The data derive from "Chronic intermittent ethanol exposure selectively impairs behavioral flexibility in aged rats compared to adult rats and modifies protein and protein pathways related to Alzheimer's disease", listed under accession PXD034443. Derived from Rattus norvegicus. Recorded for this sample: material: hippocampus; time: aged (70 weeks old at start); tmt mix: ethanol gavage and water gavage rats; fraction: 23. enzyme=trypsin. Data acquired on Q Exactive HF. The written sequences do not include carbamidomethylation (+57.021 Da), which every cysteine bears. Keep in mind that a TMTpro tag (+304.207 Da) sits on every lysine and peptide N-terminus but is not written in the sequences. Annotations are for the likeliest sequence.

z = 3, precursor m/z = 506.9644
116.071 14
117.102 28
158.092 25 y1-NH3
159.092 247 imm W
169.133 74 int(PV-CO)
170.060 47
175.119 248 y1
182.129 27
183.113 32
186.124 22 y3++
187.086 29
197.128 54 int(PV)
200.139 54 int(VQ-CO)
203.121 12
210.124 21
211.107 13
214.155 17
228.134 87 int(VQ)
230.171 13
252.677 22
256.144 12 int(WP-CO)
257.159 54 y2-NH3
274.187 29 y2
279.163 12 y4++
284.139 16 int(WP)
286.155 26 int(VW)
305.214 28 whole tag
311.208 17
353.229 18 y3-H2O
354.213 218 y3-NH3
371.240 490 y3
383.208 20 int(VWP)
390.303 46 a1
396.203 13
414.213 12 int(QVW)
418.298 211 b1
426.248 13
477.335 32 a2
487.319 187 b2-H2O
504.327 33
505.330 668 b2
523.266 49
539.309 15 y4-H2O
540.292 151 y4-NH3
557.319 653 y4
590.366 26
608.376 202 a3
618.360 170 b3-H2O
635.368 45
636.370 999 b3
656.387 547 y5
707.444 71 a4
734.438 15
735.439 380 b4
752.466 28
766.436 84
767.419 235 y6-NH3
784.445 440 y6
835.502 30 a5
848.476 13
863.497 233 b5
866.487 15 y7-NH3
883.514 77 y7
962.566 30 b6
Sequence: LSMVQVWPVR
Posterior probability: 99%
Modified residues: only the fixed ones
Theoretical neutral mass: 1517.8713 Da
Precursor mass error: +0.0 ppm
Backbone bonds with an ion: 9 of 9
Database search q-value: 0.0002
Measured neutral mass: 1517.871 Da
Stretches of unproven order: none